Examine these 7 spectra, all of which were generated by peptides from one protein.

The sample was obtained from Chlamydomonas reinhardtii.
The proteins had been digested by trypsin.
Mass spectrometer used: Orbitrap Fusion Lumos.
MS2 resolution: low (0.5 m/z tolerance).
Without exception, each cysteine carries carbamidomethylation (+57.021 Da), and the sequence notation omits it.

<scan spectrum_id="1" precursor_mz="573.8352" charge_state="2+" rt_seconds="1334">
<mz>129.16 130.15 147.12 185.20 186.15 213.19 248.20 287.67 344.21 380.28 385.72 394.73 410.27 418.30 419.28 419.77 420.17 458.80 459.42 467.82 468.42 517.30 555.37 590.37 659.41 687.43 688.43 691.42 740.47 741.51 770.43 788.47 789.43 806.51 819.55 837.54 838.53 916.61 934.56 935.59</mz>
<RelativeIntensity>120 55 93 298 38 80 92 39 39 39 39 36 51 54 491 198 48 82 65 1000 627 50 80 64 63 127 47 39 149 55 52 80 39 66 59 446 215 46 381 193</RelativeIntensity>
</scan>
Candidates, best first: {"VIPPGQHGLTK": 0.99}
Assigned peaks: 129.16 (y(1)-H2O), 147.12 (y(1)), 185.20 (a(2)), 213.19 (b(2)), 248.20 (y(2)), 344.21 (y(3)-NH3), 410.27 (y(8)-H2O²⁺), 418.30 (y(4)), 419.28 (y(8)²⁺), 458.80 (y(9)-H2O²⁺), 467.82 (y(9)²⁺), 555.37 (y(5)), 740.47 (y(7)), 741.51 (y(7) 13C), 819.55 (y(8)-H2O), 837.54 (y(8)), 838.53 (y(8) 13C), 916.61 (y(9)-H2O), 934.56 (y(9)), 935.59 (y(9) 13C)

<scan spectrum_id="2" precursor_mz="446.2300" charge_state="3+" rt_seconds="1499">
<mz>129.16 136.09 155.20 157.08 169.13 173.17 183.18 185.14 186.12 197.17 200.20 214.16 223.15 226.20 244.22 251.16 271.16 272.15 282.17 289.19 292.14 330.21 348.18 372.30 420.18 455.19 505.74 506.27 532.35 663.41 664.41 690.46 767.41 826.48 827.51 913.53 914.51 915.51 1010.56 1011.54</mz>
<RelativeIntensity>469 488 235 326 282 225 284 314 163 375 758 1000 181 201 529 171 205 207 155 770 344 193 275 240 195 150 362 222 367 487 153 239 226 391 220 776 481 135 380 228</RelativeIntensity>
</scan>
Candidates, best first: {"VNIPSYMCKPK": 0.99}
Assigned peaks: 129.16 (y(1)-H2O), 136.09 (immonium Y), 197.17 (b(2)-NH3), 214.16 (b(2)), 226.20 (y(2)-H2O), 244.22 (y(2)), 372.30 (y(3)), 505.74 (y(8)²⁺), 532.35 (y(4)), 663.41 (y(5)), 664.41 (y(5) 13C), 826.48 (y(6)), 827.51 (y(6) 13C), 913.53 (y(7)), 914.51 (y(7) 13C), 1010.56 (y(8)), 1011.54 (y(8) 13C)

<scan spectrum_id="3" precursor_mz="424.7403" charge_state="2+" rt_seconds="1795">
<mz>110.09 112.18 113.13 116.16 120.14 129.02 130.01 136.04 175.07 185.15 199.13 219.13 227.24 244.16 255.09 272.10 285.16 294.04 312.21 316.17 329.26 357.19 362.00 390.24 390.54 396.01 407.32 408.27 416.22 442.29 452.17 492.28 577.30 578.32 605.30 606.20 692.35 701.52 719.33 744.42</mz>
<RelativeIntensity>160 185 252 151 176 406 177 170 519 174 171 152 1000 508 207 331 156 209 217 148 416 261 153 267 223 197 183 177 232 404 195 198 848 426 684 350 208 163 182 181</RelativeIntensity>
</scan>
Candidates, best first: {"SRYLGPR": 0.98}
Assigned peaks: 136.04 (immonium Y), 175.07 (y(1)), 244.16 (b(2)), 272.10 (y(2)), 312.21 (y(3)-NH3), 329.26 (y(3)), 390.24 (b(3)-NH3), 407.32 (b(3)), 442.29 (y(4)), 492.28 (a(4)), 577.30 (b(5)), 578.32 (b(5) 13C), 605.30 (y(5)), 606.20 (y(5) 13C), 744.42 (y(6)-NH3)

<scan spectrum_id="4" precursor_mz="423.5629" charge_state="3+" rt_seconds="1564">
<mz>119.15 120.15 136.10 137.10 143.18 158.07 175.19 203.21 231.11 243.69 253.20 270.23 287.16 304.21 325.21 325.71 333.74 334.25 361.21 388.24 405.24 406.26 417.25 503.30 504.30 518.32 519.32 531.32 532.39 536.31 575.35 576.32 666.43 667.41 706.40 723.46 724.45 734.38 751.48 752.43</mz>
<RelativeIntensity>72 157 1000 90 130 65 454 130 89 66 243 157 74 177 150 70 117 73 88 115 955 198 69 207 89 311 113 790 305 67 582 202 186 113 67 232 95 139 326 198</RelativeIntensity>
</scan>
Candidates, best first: {"LRFNYGITER": 0.99}
Assigned peaks: 120.15 (immonium F), 136.10 (immonium Y), 158.07 (y(1)-NH3), 175.19 (y(1)), 203.21 (y(3)²⁺), 253.20 (b(2)-NH3), 270.23 (b(2)), 287.16 (y(2)-NH3), 304.21 (y(2)), 388.24 (y(3)-NH3), 405.24 (y(3)), 406.26 (y(3) 13C), 417.25 (b(3)), 503.30 (a(4)), 518.32 (y(4)), 519.32 (y(4) 13C), 531.32 (b(4)), 532.39 (b(4) 13C), 575.35 (y(5)), 576.32 (y(5) 13C), 734.38 (b(6)-NH3), 751.48 (b(6)), 752.43 (b(6) 13C)

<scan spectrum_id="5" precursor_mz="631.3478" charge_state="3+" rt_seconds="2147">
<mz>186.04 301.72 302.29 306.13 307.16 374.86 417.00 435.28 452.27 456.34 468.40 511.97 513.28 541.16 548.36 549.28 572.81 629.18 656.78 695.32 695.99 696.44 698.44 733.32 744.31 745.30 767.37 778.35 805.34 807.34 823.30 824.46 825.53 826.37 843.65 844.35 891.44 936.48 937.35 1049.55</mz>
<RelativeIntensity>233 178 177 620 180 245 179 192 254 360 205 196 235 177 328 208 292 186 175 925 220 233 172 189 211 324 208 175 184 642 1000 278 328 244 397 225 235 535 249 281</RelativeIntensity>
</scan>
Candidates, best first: {"IKESTGQVLLQFLEMR": 0.99}
Assigned peaks: 186.04 (b(3)²⁺), 306.13 (y(2)), 435.28 (y(3)), 548.36 (y(4)), 695.32 (y(5)), 744.31 (b(7)), 805.34 (y(6)-H2O), 823.30 (y(6)), 824.46 (y(6) 13C), 936.48 (y(7)), 937.35 (y(7) 13C), 1049.55 (y(8))

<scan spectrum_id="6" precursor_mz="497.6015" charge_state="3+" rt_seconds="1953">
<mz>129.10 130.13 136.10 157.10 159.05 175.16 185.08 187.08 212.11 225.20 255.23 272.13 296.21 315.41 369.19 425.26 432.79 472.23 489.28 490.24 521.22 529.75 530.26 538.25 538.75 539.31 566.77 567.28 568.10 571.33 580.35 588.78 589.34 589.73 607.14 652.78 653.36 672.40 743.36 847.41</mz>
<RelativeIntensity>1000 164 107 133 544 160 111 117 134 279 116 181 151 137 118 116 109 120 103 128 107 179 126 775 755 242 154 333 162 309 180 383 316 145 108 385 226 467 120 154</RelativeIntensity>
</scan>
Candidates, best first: {"SVKTPNYICRPR": 0.99}
Assigned peaks: 136.10 (immonium Y), 159.05 (a(2)), 175.16 (y(1)), 187.08 (b(2)), 255.23 (y(2)-NH3), 272.13 (y(2)), 315.41 (b(3)), 432.79 (y(6)²⁺), 490.24 (y(7)²⁺), 538.25 (y(8)²⁺), 588.78 (y(9)²⁺), 652.78 (y(10)²⁺)

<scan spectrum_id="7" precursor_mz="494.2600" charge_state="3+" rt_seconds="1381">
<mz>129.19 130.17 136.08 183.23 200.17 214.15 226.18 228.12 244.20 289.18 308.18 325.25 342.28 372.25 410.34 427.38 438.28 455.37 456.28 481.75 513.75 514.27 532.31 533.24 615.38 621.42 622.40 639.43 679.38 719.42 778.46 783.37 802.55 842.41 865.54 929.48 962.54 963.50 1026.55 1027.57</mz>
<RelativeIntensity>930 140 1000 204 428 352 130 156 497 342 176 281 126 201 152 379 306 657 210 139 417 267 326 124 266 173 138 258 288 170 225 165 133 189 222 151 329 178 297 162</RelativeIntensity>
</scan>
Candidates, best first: {"KVNIPSYM[Oxidation]CKPK": 0.99}
Assigned peaks: 129.19 (y(1)-H2O), 136.08 (immonium Y), 200.17 (a(2)), 226.18 (y(2)-H2O), 228.12 (b(2) or b(4)²⁺), 244.20 (y(2)), 325.25 (b(3)-NH3), 342.28 (b(3)), 372.25 (y(3)), 427.38 (a(4)), 438.28 (b(4)-NH3), 455.37 (b(4)), 456.28 (b(4) 13C), 513.75 (y(8)²⁺), 532.31 (y(4)), 533.24 (y(4) 13C), 621.42 (b(6)-H2O), 639.43 (b(6)), 679.38 (y(5)), 802.55 (b(7)), 842.41 (y(6)), 929.48 (y(7)), 1026.55 (y(8)), 1027.57 (y(8) 13C)

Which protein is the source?
Small ribosomal subunit protein uS4c (rps4, P48270).

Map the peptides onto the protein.
SRYLGPR (2-8), VIPPGQHGLTK (41-51), LRFNYGITER (75-84), IKESTGQVLLQFLEMR (96-111), KVNIPSYMCKPK (143-154), VNIPSYMCKPK (144-154), SVKTPNYICRPR (224-235).

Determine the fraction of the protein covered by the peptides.
Coverage by residue: 68 of 257 (26%).